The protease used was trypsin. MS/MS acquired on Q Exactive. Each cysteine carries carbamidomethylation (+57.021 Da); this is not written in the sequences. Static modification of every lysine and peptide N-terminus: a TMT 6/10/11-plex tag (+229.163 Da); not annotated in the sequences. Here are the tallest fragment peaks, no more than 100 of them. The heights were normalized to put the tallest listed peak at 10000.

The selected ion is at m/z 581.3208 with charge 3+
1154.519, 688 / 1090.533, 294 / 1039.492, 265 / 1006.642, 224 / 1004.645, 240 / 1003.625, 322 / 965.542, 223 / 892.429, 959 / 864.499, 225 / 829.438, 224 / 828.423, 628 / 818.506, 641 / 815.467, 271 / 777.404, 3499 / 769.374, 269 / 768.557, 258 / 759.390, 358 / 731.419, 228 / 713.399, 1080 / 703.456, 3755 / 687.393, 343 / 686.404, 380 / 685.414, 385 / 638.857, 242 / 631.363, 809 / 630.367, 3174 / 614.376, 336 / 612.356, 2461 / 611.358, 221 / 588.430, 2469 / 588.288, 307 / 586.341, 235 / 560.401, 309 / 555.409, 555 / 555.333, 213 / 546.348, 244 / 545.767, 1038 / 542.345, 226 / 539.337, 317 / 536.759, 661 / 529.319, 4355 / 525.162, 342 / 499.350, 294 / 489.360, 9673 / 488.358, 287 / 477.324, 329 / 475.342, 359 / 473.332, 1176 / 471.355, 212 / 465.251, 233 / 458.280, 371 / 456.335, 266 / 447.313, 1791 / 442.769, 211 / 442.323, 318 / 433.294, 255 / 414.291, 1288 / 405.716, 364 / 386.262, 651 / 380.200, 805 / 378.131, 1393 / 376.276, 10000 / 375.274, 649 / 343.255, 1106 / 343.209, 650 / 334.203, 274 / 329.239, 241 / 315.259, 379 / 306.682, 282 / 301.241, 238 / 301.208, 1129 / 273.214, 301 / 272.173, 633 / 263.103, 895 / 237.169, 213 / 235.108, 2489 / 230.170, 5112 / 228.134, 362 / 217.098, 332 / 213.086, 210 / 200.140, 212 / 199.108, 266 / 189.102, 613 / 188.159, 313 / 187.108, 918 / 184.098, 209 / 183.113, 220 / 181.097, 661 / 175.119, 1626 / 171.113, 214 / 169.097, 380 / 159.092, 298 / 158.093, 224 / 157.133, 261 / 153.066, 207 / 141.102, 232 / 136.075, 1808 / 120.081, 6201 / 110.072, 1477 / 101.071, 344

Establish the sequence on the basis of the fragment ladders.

Precursor neutral mass is 1740.941 Da (m/z 581.3208, charge state 3+).

The y ions, taken from the C-terminus, build up from water plus a proton (19.018):
y1 376.276: +357.258 = K(+229.16)
y2 489.360: +113.084 = L/I
y3 588.430: +99.070 = V
y4 703.456: +115.026 = D
Delta mass, final y ion to intact peptide (MH+): 1038.49 = an unread stretch

b ladder from the N-terminus, baseline proton = 1.007:
b1 301.208: +300.201 = A with the terminal +229.16
b2 414.291: +113.083 = L/I
b3 529.319: +115.028 = D
b4 630.367: +101.048 = T
b5 777.404: +147.037 = M(+15.99)
b6 892.429: +115.025 = a gap consistent with D
b7 1039.492: +147.063 = F
b8 1154.519: +115.027 = D
Spacing between the final b ion and MH+ minus water: 569.42 = an unread stretch

Reading, N- to C-terminus: ALDTM[Oxidation](115.025 Da)FDVLK (unresolved stretches are given as masses). Leu and Ile weigh the same, so both are written L.

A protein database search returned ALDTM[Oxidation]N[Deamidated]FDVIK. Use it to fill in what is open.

115.025 Da is N[Deamidated], whose residues add up to 115.027.
Whole peptide: calculated 1740.937 Da, measured 1740.941.

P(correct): 0.99
Assigned peaks: 120.08: immonium F, 230.17: intact tag, 235.11: int. N[Deamidated]F-CO, 263.10: int. N[Deamidated]F, 273.21: a_1, 301.21: b_1, 376.28: y_1, 378.13: int. N[Deamidated]FD, 414.29: b_2, 489.36: y_2, 525.16: int. M[Oxidation]N[Deamidated]FD, 529.32: b_3, 588.43: y_3, 612.36: b_4-H2O, 630.37: b_4, 703.46: y_4, 713.40: b_5-CH4SO, 759.39: b_5-H2O, 777.40: b_5, 892.43: b_6, 1039.49: b_7, 1090.53: b_8-CH4SO, 1154.52: b_8